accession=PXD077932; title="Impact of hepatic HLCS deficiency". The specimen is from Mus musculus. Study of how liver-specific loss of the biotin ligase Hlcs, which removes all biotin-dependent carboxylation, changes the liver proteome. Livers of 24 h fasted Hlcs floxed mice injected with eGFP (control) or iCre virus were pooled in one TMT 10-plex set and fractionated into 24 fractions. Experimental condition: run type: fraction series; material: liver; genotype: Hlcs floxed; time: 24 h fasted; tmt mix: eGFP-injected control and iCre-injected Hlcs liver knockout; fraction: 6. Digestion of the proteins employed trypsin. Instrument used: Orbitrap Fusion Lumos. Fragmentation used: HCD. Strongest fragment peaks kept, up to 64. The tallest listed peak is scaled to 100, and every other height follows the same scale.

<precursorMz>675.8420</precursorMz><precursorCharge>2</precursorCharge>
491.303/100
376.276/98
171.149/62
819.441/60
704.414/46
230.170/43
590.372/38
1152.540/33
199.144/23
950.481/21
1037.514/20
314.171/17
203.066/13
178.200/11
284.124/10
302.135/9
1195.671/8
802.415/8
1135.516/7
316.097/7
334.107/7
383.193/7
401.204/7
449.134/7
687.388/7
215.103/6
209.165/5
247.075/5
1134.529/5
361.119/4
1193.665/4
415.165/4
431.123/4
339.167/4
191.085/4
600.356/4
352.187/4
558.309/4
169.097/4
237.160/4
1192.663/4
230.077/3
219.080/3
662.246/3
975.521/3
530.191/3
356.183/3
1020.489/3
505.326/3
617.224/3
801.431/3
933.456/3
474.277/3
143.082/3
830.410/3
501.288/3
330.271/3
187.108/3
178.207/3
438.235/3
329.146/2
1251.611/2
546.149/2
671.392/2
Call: VVDSMDNVDK[TMT6plex] 99%
Modified residues: a TMT 6/10/11-plex tag on K10
Elemental formula: C53[13C]4H96N13[15N]O21S
Precursor mass error: -0.4 ppm
Matched intensity: 87%
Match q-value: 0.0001
From protein: Large ribosomal subunit protein uL29m (Mrpl47, Q8K2Y7)
Species: Mus musculus
Stretches of unproven order: none
Fragment matches:
171.15,a2
187.11,internal VD-CO
191.09,internal SM-CO
199.14,b2
203.07,internal DS
215.10,internal VD
219.08,internal SM
230.08,internal DN
230.17,tag ion
247.08,internal MD
284.12,internal VDS-H2O
302.14,internal VDS
314.17,b3
316.10,internal DSM-H2O
329.15,internal DNV
334.11,internal DSM
361.12,internal MDN
376.28,y1
383.19,b4-H2O
401.20,b4
449.13,internal DSMD
474.28,y2-NH3
491.30,y2
590.37,y3
687.39,y4-NH3
704.41,y4
801.43,y5-H2O
802.42,y5-NH3
819.44,y5
933.46,y6-NH3
950.48,y6
1020.49,y7-NH3
1037.51,y7
1134.53,y8-H2O
1135.52,y8-NH3
1152.54,y8
1251.61,y9